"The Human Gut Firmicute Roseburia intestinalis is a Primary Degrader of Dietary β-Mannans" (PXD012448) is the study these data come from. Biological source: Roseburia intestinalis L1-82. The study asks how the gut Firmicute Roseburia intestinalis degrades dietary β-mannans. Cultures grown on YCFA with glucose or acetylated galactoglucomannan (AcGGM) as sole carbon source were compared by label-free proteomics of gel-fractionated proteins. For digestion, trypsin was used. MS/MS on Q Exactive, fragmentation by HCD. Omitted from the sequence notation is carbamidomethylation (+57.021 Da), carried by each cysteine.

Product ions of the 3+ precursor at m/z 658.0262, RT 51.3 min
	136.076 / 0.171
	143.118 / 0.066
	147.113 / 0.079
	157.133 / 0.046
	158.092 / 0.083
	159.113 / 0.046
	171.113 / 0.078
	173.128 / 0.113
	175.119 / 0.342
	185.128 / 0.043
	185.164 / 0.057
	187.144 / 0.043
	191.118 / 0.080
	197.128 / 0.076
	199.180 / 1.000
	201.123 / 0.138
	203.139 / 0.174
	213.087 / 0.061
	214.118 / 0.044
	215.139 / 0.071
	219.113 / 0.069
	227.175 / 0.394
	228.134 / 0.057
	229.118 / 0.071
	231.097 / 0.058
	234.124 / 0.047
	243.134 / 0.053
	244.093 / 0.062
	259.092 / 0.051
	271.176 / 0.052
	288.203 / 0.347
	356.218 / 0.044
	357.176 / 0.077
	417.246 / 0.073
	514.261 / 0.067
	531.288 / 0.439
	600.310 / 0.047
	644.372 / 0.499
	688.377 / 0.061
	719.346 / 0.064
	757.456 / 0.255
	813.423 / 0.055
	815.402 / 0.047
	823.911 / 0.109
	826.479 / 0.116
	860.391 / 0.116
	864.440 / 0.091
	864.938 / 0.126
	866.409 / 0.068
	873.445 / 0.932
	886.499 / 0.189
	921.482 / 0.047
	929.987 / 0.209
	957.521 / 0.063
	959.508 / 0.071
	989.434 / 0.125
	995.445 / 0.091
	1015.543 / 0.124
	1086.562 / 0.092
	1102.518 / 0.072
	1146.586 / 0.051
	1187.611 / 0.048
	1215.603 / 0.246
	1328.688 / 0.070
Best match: IIVNRETMEELLNELR, 0.99
Theoretical neutral mass: 1971.0459 Da | Precursor mass error: +5.5 ppm | Protein: ATPase (RIL182_01880, C7G7Q7) | Position in protein: 29-44 | Precursor neutral mass: 1971.057 Da | Residues the ladder does not order: N4-T7
Annotated peaks:
y1 +R: 175.119
y2 +L: 288.203
y3 +E: 417.246
y4 +N: 531.288
y5 +L: 644.372
y6 +L: 757.456
y7 +E: 886.499
y8 +E: 1015.543
y9 +M: 1146.586
y13++: 823.911
y14++ +V: 873.445
y15++ +I: 929.987
b2 +II: 227.175
b7: 826.479
b8 +M: 957.521
b9 +E: 1086.562
b10 +E: 1215.603
b11 +L: 1328.688
y1-NH3: 158.092
y2-NH3: 271.176
y4-NH3: 514.261
y13-NH3++: 815.402
y14-H2O++: 864.440
y14-NH3++: 864.938
y15-NH3++: 921.482
a2: 199.180
a10: 1187.611
int ET-H2O: 213.087
int VN: 214.118
int EL-CO: 215.139
int LN: 228.134
int ET: 231.097
int EL: 243.134
int NE: 244.093
int EE: 259.092
int ELL: 356.218
int LNE: 357.176